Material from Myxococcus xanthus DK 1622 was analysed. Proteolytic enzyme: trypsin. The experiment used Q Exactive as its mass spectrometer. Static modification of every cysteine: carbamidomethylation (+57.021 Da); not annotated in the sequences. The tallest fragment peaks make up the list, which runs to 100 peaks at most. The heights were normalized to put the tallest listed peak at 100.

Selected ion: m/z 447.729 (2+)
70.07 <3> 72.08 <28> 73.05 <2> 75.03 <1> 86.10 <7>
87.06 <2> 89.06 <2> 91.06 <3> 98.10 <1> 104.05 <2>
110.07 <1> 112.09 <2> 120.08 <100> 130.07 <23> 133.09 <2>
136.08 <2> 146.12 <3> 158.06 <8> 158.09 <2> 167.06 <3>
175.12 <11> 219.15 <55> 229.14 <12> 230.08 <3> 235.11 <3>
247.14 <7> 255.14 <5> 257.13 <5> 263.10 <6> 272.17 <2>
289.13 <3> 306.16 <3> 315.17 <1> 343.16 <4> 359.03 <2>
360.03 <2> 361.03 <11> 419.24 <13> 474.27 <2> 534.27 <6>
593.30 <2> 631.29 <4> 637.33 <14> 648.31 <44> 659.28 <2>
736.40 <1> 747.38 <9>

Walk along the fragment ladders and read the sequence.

In neutral form, the 2+ precursor at m/z 447.729 has a mass of 893.443 Da.

y ions, from the C-terminus, starting at water plus a proton (19.018):
y1 175.12: +156.10 = R
y2 306.16: +131.04 = M
y3 419.24: +113.08 = L/I
y4 534.27: +115.03 = D
y5 648.31: +114.04 = N
y6 747.38: +99.07 = V
Interval from the last y ion to the full peptide (MH+): 147.07 = F

Peptide match FVNDLMR; calc. mass 893.443 Da. The masses do not tell L from I, so that choice is not read from the ladders.

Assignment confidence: 0.99
Fragment assignments: 175.12 -> y1, 306.16 -> y2, 419.24 -> y3, 534.27 -> y4, 648.31 -> y5, 747.38 -> y6, 247.14 -> b2, 158.09 -> y1-NH3, 289.13 -> y2-NH3, 631.29 -> y5-NH3, 219.15 -> a2, 230.08 -> internal ND, 343.16 -> internal NDL, 72.08 -> imm V, 86.10 -> imm L/I, 87.06 -> imm N, 104.05 -> imm M, 112.09 -> imm R-NH3, 120.08 -> imm F